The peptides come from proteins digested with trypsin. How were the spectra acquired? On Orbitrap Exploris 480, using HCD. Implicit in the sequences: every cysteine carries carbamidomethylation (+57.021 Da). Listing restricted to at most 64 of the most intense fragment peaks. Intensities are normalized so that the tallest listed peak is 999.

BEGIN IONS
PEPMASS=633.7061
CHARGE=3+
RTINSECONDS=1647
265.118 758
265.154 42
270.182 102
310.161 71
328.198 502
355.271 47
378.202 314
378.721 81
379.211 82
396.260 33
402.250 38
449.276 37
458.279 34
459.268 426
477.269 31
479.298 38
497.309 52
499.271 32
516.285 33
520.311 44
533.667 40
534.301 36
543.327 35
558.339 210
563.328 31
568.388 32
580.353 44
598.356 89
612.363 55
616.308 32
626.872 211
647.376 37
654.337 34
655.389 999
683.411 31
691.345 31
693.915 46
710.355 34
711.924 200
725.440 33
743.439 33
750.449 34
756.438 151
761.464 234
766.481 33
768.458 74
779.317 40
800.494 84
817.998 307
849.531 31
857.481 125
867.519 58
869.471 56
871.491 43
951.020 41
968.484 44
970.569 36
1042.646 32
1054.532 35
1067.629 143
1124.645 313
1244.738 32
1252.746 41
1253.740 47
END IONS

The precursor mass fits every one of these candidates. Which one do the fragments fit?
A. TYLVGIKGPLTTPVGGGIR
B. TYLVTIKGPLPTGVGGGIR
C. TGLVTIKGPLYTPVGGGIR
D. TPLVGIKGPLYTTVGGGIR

Answer: A

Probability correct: 99%
Fragment annotation: 265.118 = b2; 270.182 = internal LVG; 328.198 = y7^2; 378.202 = b3; 378.721 = y8^2; 396.260 = internal IKGP; 402.250 = y4; 449.276 = a4; 459.268 = y5; 477.269 = b4; 516.285 = b5-18; 534.301 = b5; 558.339 = y6; 563.328 = b11-18^2; 626.872 = y13^2; 647.376 = b6; 655.389 = y7; 683.411 = y14^2; 711.924 = y15^2; 756.438 = y8; 761.464 = y16^2; 817.998 = y17^2; 857.481 = y9; 970.569 = y10; 1042.646 = b10; 1067.629 = y11; 1124.645 = y12; 1244.738 = b12; 1252.746 = y13; 1253.740 = y13 iso1